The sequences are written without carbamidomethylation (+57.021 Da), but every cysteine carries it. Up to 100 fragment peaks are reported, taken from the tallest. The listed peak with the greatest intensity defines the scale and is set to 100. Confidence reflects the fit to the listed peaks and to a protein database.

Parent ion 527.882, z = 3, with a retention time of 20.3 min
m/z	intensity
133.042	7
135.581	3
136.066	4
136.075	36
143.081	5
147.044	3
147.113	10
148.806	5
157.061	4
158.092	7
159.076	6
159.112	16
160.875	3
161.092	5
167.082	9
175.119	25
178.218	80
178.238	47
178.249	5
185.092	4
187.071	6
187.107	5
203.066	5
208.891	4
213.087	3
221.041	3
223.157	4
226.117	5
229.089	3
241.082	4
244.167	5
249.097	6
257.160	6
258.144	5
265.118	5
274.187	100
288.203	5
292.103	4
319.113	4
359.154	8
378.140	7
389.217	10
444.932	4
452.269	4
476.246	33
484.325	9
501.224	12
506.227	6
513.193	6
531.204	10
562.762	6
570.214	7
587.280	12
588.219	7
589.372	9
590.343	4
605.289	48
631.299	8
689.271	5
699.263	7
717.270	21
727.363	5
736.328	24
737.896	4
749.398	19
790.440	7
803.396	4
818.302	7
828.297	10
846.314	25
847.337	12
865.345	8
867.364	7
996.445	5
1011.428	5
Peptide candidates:
1. KDDGDGEEMESDVR: confident, 99%
Modifications: none | Matched intensity: 45% | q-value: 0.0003 | Precursor neutral mass: 1580.624 Da
Labelled peaks: 175.12 [y1+ +R], 274.19 [y2+ +V], 389.22 [y3+ +D], 476.25 [y4+ +S], 605.29 [y5+ +E], 736.33 [y6+ +M], 359.15 [b3+ +KDD], 531.20 [b5+ +GD], 717.27 [b7+ +GE], 846.31 [b8+ +E], 158.09 [y1-NH3+], 257.16 [y2-NH3+], 587.28 [y5-H2O+], 226.12 [b2-H2O+], 513.19 [b5-H2O+], 570.21 [b6-H2O+], 699.26 [b7-H2O+], 828.30 [b8-H2O+], 689.27 [a7+], 159.08 [int. GE-CO], 187.07 [int. GE], 203.07 [int. SD]

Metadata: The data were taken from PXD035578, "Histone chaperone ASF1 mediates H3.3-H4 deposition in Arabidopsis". Sample organism: Arabidopsis thaliana. Digestion protease: trypsin. Fragmentation = HCD.